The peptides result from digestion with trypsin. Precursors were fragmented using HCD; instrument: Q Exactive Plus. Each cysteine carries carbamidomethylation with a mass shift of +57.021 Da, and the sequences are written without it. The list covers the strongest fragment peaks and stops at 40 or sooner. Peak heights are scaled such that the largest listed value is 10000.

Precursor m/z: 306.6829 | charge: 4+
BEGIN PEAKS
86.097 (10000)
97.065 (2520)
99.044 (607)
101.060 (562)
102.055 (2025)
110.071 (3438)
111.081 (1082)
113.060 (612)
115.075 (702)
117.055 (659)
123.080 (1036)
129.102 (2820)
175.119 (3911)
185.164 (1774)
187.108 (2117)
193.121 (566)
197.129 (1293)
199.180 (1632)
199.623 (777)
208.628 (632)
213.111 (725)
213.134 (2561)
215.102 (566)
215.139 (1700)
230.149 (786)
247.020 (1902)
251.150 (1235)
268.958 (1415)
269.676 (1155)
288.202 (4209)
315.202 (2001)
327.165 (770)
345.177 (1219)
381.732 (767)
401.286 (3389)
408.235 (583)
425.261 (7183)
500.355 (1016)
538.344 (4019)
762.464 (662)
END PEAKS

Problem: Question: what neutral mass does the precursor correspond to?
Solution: Applying (m/z − 1.00728) × 4 yields 1222.702 Da.

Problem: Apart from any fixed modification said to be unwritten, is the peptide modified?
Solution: No, none.

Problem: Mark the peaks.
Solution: immonium L/I at 86.10, immonium E at 102.06, immonium H at 110.07, y1 at 175.12, int. DV-CO at 187.11, y3++ at 213.13, int. DV at 215.10, b2 at 230.15, int. LH at 251.15, y4++ at 269.68, y2 at 288.20, b3-H2O at 327.17, b3 at 345.18, y6-H2O++ at 381.73, y3-NH3 at 408.24, y3 at 425.26, y4 at 538.34, y6-H2O at 762.46

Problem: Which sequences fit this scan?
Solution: TKDVEILHLR [very high]

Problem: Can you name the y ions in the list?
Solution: y1, y2, y3 and y4.